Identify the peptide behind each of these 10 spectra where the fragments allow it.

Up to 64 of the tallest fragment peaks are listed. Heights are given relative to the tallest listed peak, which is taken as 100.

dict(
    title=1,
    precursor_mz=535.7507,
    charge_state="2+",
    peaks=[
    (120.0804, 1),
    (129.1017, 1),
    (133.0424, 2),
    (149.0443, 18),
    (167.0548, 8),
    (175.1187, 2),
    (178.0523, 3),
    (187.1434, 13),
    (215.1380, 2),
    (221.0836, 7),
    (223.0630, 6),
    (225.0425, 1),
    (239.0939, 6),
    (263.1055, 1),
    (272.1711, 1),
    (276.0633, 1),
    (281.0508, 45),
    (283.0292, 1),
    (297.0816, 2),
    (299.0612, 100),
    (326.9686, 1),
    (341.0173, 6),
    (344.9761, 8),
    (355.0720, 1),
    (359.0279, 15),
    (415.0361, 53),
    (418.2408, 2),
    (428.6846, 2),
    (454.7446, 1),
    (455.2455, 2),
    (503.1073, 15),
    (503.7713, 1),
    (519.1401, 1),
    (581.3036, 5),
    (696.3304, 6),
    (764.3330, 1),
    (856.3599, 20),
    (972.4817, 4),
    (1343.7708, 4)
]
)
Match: TLC[Carbamidomethyl]DYSK[Formyl]R, very weak, 35%; anything else, moderate, 65%
Measured neutral mass: 1069.487 Da
Fragment ions: 856.36: y(6), 187.14: a(2), 696.33: y(5), 581.30: y(4), 175.12: y(1), 215.14: b(2), 428.68: y(6)++, 418.24: y(3), 133.04: Imm-C(cam)

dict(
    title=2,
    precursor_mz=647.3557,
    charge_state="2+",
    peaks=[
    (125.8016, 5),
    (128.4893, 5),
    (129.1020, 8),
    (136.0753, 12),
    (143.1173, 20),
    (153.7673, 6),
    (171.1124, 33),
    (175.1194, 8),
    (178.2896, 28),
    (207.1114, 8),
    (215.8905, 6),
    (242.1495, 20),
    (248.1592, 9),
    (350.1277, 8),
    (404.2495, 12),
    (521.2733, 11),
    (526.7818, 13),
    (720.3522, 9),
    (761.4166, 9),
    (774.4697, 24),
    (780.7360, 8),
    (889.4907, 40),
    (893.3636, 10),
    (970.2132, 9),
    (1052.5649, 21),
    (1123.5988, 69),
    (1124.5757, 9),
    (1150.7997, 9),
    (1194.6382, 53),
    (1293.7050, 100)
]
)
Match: VAAYDKLEK[Formyl]TK, strong, 85%; anything else, very weak, 15%
Precursor error: -0.6 ppm
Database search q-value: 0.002
Species: Homo sapiens
Measured neutral mass: 1292.697 Da
Fragment ions: 1293.71: prec, 1123.60: y(9), 1194.64: y(10), 889.49: y(7), 171.11: b(2), 774.47: y(6), 1052.56: y(8), 143.12: a(2), 242.15: b(3), 526.78: y(8)++, 136.08: Imm-Y, 404.25: y(3), 248.16: y(2), 761.42: b(7), 129.10: y(1)-H2O

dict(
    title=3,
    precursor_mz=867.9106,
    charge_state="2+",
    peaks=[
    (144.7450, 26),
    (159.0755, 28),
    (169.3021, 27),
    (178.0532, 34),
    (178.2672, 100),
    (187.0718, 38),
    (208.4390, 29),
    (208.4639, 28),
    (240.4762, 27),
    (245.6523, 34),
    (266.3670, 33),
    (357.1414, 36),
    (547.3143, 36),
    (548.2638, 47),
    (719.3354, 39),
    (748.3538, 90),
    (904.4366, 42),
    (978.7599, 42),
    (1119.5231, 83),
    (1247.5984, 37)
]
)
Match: DASTLQSQK[Formyl]AEGTGDAK, weak, 40%; anything else, weak, 60%
Measured neutral mass: 1733.807 Da
Fragment ions: 748.35: y(8), 1119.52: y(11), 548.26: y(6), 904.44: y(9), 187.07: b(2), 1247.60: y(12), 357.14: b(4)-H2O, 159.08: a(2)

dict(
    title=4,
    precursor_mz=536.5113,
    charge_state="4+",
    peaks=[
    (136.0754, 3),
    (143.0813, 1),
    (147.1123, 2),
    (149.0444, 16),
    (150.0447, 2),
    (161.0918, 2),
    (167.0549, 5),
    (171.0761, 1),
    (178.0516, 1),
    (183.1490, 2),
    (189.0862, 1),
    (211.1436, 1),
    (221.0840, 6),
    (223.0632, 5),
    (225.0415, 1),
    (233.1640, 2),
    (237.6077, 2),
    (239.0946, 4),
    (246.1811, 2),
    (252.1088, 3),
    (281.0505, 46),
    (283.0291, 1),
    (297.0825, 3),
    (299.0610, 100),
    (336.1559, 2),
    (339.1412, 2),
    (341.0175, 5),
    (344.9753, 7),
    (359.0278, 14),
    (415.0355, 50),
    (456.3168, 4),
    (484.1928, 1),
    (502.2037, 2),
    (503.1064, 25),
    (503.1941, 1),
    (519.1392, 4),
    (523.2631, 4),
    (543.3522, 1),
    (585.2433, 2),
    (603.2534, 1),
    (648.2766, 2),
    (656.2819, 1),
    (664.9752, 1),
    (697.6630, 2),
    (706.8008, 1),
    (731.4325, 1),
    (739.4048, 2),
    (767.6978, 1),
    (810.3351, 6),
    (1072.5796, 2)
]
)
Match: HNSYTC[Carbamidomethyl]EAT[Dehydrated]HKTSTSPIVK, very weak, 20%; HNSYTC[Carbamidomethyl]E[Dehydrated]ATHKTSTSPIVK, very weak, 10%; HNSYTC[Carbamidomethyl]EATHKT[Dehydrated]STSPIVK, very weak, 10%; anything else, weak, 60%
The peaks do not settle the modification site.
Measured neutral mass: 2142.016 Da
Fragment ions for the first candidate: 456.32: y(4), 252.11: b(2), 136.08: Imm-Y, 502.20: b(4), 339.14: b(3), 585.24: b(5)-H2O, 147.11: y(1), 246.18: y(2), 543.35: y(5), 656.28: b(11)++, 484.19: b(4)-H2O, 706.80: b(12)++, 731.43: y(7), 603.25: b(5)

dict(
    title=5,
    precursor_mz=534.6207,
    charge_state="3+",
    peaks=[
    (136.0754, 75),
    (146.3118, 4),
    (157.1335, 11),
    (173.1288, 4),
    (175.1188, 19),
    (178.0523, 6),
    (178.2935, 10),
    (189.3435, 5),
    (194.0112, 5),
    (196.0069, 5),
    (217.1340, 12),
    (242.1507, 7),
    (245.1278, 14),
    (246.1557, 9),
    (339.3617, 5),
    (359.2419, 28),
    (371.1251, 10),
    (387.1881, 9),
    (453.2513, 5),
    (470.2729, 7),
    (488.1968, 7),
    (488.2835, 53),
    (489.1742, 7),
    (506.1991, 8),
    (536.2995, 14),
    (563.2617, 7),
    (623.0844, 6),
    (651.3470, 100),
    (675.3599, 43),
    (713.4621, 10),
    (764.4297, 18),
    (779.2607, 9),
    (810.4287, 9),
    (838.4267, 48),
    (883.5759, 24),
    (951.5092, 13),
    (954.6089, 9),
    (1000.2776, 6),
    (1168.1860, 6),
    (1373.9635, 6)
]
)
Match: KFWGK[Formyl]YLYEIAR, moderate, 80%; K[Formyl]FWGKYLYEIAR, very weak, 10%
The peaks do not settle the modification site.
Species: Bos taurus
Measured neutral mass: 1600.840 Da
Fragment ions for the first candidate: 651.35: y(5), 136.08: Imm-Y, 488.28: y(4), 838.43: b(6), 675.36: b(5), 359.24: y(3), 175.12: y(1), 764.43: y(6), 951.51: b(7), 810.43: a(6), 246.16: y(2), 470.27: y(4)-H2O, 563.26: int WGK[Formyl]Y

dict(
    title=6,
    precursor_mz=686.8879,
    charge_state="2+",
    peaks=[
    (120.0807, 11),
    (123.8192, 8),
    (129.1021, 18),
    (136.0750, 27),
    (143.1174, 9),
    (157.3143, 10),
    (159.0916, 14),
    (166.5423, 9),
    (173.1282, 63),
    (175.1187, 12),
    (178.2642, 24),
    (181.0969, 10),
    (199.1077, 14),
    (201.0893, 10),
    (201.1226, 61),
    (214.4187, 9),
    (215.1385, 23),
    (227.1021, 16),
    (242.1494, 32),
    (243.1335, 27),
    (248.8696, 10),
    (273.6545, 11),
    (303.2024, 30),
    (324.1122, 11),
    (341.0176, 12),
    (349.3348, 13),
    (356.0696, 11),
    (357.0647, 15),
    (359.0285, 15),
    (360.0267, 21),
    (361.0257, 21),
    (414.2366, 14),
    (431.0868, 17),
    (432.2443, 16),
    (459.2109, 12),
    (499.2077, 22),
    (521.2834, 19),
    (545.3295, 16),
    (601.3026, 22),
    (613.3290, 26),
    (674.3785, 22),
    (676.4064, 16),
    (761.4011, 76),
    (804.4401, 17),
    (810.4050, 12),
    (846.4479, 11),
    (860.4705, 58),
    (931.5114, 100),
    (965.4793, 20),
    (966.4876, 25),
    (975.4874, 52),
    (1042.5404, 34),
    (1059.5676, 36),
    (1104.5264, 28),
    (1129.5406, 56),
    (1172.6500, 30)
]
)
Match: SLLQAVSELEK[Formyl]K, strong, 85%; anything else, very weak, 15%
Precursor error: +0.2 ppm
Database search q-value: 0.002
Species: Homo sapiens
Measured neutral mass: 1371.761 Da
Fragment ions: 931.51: y(8), 761.40: y(6), 173.13: a(2), 201.12: b(2), 860.47: y(7), 1059.57: y(9), 1042.54: y(9)-NH3, 242.15: int LQ, 303.20: y(2), 1172.65: y(10), 243.13: int EL, 215.14: int EL-CO, 521.28: y(9)-H2O++, 129.10: y(1)-H2O, 432.24: y(3), 545.33: y(4), 414.24: y(3)-H2O, 459.21: int SELE

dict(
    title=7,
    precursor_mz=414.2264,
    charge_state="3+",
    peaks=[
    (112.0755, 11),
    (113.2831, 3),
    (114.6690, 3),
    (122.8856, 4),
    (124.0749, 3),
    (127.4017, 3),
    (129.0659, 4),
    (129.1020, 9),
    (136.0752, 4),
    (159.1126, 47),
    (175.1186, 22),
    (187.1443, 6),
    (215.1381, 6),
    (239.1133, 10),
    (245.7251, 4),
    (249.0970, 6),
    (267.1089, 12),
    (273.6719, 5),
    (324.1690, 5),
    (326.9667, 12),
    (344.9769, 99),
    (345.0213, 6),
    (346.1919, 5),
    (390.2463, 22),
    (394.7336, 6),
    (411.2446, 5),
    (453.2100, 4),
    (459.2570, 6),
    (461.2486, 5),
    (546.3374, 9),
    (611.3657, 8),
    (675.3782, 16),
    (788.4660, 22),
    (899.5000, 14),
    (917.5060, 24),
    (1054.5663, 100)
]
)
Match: SVHELEK[Formyl]SKR, strong, 90%
Precursor error: +0.2 ppm
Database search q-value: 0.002
Species: Homo sapiens
Measured neutral mass: 1239.657 Da
Fragment ions: 1054.57: y(8), 159.11: a(2), 917.51: y(7), 175.12: y(1), 788.47: y(6), 390.25: y(3), 675.38: y(5), 899.50: y(7)-H2O, 267.11: int HE, 239.11: int HE-CO, 546.34: y(4), 394.73: y(6)++, 459.26: y(7)++, 249.10: int HE-H2O, 324.17: b(3), 273.67: y(4)++, 453.21: b(4)

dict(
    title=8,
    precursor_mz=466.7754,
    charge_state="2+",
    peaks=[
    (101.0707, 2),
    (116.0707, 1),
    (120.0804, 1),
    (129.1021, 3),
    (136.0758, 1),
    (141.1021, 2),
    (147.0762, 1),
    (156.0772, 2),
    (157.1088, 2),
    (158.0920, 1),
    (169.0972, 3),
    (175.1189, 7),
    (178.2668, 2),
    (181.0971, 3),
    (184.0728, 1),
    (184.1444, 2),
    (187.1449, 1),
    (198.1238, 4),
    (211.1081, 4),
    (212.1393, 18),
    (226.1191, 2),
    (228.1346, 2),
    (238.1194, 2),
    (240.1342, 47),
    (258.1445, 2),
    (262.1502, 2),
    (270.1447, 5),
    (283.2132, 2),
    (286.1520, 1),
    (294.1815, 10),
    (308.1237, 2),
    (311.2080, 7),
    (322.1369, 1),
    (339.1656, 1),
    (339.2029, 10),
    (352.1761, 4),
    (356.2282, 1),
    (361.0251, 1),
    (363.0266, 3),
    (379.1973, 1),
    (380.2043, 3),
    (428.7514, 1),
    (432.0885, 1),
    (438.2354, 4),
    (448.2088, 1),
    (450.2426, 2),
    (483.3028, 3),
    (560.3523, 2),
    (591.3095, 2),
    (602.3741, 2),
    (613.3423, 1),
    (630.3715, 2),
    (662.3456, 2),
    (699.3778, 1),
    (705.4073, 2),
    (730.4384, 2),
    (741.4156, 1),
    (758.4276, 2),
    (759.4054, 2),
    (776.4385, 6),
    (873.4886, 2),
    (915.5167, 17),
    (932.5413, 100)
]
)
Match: RAVK[Formyl]FQR, weak, 40%; anything else, weak, 60%
Measured neutral mass: 931.536 Da
Fragment ions: 932.54: prec, 175.12: y(1), 776.44: y(6), 483.30: b(4), 758.43: b(6), 101.07: Imm-Q, 759.41: y(6)-NH3, 630.37: b(5), 450.24: y(3), 602.37: a(5), 730.44: a(6), 157.11: y(1)-H2O, 705.41: y(5), 158.09: y(1)-NH3, 613.34: b(5)-NH3, 120.08: Imm-F, 286.15: y(2)-NH3

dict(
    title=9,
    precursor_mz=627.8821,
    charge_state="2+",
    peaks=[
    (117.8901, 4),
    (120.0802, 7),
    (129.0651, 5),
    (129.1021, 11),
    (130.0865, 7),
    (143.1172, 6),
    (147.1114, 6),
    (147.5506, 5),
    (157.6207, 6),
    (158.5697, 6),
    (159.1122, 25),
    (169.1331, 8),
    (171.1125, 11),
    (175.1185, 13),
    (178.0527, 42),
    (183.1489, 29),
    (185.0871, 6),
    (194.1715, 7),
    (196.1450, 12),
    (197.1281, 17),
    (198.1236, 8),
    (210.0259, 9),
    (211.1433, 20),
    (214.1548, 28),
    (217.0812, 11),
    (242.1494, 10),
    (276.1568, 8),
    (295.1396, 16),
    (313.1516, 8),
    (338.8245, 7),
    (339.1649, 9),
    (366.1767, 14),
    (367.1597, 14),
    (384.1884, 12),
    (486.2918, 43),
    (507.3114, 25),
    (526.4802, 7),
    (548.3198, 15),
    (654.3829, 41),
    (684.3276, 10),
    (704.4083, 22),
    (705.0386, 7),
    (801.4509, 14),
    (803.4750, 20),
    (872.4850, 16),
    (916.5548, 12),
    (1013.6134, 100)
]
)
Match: QLPLVK[Formyl]PYLR, strong, 90%
Precursor error: +0.0 ppm
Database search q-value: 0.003
Measured neutral mass: 1253.750 Da
Fragment ions: 1013.61: y(8), 214.15: a(2), 507.31: y(8)++, 704.41: y(5), 803.48: y(6), 548.32: y(4), 175.12: y(1), 916.55: y(7), 242.15: b(2)

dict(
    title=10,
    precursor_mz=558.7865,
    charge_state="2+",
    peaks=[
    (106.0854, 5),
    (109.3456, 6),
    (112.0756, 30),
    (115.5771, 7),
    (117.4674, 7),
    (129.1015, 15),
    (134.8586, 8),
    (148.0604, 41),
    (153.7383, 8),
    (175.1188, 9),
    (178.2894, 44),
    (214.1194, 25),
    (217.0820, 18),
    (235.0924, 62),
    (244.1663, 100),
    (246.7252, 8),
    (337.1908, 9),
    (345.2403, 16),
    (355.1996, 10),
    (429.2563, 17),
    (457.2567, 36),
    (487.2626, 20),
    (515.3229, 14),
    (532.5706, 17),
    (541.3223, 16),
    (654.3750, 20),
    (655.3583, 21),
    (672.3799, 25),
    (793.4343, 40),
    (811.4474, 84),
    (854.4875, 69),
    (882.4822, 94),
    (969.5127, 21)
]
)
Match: RTQAPTK[Formyl]ASE, strong, 90%
Precursor error: +1.2 ppm
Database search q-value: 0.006
Species: Homo sapiens
Measured neutral mass: 1115.558 Da
Fragment ions: 882.48: b(8), 811.45: b(7), 854.49: a(8), 235.09: y(2), 148.06: y(1), 793.43: b(7)-H2O, 457.26: b(4), 655.36: b(6), 969.51: b(9), 217.08: y(2)-H2O, 429.26: a(4), 355.20: int PTK[Formyl], 337.19: int PTK[Formyl]-H2O

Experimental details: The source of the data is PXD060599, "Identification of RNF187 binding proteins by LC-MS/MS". The biological source of the sample is Homo sapiens. The study asks which proteins bind the E3 ubiquitin ligase RNF187 in human spermatogonial stem cells. A human spermatogonial stem cell line was transfected with either a GFP control plasmid or a Flag-RNF187 plasmid. Anti-Flag immunoprecipitates were analysed by in-gel digestion and label-free LC-MS/MS. Protease used: trypsin. Note that the instrument was Orbitrap Fusion Lumos. The peak lists were processed by MaxQuant, which moves fragments of known charge to their 1+ m/z.